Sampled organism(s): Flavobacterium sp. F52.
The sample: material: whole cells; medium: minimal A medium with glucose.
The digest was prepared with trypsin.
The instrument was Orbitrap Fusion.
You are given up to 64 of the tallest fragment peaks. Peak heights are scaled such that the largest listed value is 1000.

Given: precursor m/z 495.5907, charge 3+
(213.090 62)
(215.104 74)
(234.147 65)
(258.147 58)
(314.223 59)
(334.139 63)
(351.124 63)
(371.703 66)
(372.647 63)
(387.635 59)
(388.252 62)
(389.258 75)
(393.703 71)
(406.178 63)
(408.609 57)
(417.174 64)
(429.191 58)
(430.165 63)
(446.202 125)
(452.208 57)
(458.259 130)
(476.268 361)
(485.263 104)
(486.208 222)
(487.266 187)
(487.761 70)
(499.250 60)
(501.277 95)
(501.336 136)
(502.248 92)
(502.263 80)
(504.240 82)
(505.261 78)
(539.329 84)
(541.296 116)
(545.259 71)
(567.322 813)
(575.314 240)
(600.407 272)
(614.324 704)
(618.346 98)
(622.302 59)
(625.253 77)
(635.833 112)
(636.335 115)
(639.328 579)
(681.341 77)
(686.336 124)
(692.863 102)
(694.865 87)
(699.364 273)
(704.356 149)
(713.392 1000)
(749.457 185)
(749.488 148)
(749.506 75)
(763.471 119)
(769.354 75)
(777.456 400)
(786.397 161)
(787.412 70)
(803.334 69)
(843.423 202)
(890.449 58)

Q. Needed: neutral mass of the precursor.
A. 1483.750 Da, calculated as (m/z − 1.00728) × 3.

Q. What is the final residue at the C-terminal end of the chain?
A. K, that is, lysine.

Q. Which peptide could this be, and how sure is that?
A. DVKPTTGFYEISK - very high, 99%

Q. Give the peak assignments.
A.
| m/z | ion |
|---|---|
| 215.10 | b2 |
| 234.15 | y2 |
| 393.70 | y6++ |
| 458.26 | y4-H2O |
| 476.27 | y4 |
| 504.24 | int(PTTGF) |
| 505.26 | b9++ |
| 541.30 | b5 |
| 622.30 | y5-NH3 |
| 635.83 | y11++ |
| 636.34 | y11++ M+1 |
| 639.33 | y5 |
| 699.36 | b7 |
| 786.40 | y6 |
| 843.42 | y7 |

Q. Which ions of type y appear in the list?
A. y2, y4, y5, y6, y7 and y11.

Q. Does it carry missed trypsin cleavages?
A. Count: 0.

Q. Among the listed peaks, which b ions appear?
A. b2, b5, b7 and b9.

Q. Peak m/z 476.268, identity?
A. The annotation at m/z 476.268 is y4, which stands for the last 4 residues (EISK), charge 1+.